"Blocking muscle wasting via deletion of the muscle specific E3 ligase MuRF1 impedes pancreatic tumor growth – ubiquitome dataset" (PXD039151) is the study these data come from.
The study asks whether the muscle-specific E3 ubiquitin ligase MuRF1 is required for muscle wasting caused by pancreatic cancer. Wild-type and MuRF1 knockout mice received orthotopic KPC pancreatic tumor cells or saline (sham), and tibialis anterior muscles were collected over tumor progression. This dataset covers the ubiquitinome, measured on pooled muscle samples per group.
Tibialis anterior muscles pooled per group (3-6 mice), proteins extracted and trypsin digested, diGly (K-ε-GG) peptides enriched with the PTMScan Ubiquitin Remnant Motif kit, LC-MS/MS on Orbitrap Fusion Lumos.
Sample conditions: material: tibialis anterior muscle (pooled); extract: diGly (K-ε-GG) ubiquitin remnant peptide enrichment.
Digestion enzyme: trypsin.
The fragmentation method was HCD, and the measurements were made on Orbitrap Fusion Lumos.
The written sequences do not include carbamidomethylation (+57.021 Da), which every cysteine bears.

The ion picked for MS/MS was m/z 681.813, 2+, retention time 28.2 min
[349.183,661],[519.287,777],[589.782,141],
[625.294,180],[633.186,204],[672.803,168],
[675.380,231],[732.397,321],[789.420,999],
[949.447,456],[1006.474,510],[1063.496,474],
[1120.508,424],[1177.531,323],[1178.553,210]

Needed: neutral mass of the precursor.
In daltons, 1361.611, from (m/z − 1.00728) × 2.

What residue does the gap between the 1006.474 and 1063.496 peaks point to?
The gap amounts to 57.022; the matching residue is glycine (G) at residue mass 57.021.

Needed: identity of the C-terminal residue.
Arginine [R].

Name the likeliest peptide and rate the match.
GGAGGGGCGGGVGISSR
Confidence: 0.99
Alternatives: nothing close

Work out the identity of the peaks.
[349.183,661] y3,[519.287,777] y5,[589.782,141] unassigned,
[625.294,180] unassigned,[633.186,204] unassigned,[672.803,168] precursor-H2O++,
[675.380,231] y7,[732.397,321] y8,[789.420,999] y9,
[949.447,456] y10,[1006.474,510] y11,[1063.496,474] y12,
[1120.508,424] y13,[1177.531,323] y14,[1178.553,210] unassigned

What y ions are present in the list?
y3, y5, y7, y8, y9, y10, y11, y12, y13 and y14.

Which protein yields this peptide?
Zinc finger protein 654 (Znf654, Q9DAU9), residues 38 to 54.

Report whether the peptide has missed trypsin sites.
No missed cleavages.